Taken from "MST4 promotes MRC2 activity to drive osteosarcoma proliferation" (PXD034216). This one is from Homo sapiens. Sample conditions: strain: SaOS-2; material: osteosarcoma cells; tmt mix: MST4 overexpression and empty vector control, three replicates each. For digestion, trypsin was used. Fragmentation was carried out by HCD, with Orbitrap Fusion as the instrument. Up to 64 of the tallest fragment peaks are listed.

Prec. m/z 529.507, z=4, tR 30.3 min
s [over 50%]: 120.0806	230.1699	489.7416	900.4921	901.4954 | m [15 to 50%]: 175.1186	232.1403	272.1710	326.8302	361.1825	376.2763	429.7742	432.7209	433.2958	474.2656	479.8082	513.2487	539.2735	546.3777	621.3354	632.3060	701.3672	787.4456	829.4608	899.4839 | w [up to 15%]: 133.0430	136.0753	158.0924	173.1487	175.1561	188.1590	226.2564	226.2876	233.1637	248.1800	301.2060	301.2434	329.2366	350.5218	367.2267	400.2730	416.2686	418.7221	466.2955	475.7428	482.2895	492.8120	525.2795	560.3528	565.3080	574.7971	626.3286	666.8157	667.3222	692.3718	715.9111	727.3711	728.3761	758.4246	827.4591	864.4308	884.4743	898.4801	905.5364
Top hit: [+229.1629]-HVC[+57.0215]THNVADC[+57.0215]AFLEGR (prob. 99%)
Modified residues: a TMT 6/10/11-plex tag on the N-terminus, carbamidomethylation on C3 and carbamidomethylation on C10; Formula: C86[13C]4H140N27[15N]O27S2; Share of listed intensity explained: 48%; Bond coverage: 15 of 15; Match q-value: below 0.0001; Observed mass: 2113.999 Da; Order taken from the database: none
Annotated peaks: 230.1699 whole tag, 120.0806 imm F, 489.7416 b6(2+), 474.2656 y4, 232.1403 y2, 175.1186 y1, 621.3354 y5, 361.1825 y3, 539.2735 b7(2+), 632.3060 b9(2+), 432.7209 b5(2+), 326.8302 b6(3+), 158.0924 y1-17, 133.0430 imm C(cam), 626.3286 b3, 574.7971 b8(2+), 727.3711 b4, 466.2955 b2, 367.2267 b1, 864.4308 b5, 692.3718 y6